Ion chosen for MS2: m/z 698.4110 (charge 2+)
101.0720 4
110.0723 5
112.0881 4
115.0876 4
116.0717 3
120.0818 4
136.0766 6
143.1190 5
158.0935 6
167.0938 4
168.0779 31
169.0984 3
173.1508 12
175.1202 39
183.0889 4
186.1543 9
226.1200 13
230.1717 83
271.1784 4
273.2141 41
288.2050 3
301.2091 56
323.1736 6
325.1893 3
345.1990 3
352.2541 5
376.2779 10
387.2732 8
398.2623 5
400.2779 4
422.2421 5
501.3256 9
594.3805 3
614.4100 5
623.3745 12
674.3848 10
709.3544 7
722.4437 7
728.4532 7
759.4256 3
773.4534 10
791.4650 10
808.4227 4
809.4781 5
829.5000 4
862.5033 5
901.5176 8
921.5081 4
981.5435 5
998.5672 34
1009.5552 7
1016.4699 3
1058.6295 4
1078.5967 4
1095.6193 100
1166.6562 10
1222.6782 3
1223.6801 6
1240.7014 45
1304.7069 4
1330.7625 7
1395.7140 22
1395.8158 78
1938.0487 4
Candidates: {"[TMT6plex]-APPQVSAEVLR": "99%"}
Formula: C59[13C]4H107N16[15N]O18
Theoretical neutral mass: 1394.8085 Da
Mass error: -0.7 ppm
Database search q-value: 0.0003
Source protein: Chaperone protein DnaK (dnaK, Q0K757)
Residues: 111-121
Termini: one end was not made by the enzyme
Ions assigned: y10 1095.6193, whole tag 230.1717, precursor 1395.8158, b1 301.2091, a1 273.2141, y1 175.1202, y9 998.5672, PQ internal 226.1200, b4 623.3745, y7 773.4534, y6 674.3848, b6-H2O 791.4650, y3 387.2732, y8 901.5176, b5 722.4437, b8 1009.5552, y1-NH3 158.0935, PPQ internal 323.1736, b7-H2O 862.5033, PPQV internal 422.2421, y9-NH3 981.5435, b2 398.2623, b6 809.4781, y2-NH3 271.1784, imm(R-NH3) 112.0881, imm(Q) 101.0720, y10-NH3 1078.5967, PQV internal 325.1893, y2 288.2050

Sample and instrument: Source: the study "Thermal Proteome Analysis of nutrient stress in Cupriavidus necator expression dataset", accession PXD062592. The analysed material came from Cupriavidus necator H16. The study examines how Cupriavidus necator H16 responds to nitrogen limitation, which induces PHA bioplastic production. Cells were grown 48 h in minimal gluconate medium with full or limited ammonium. They were compared by expression proteomics and by TMT-labelled thermal proteome profiling of intact cells across a heat gradient. The sample: strain: H16; material: cells. Proteolytic enzyme: trypsin. The measurements were made on Q Exactive. Fragment peaks have been charge-reduced to 1+ wherever their charge could be determined.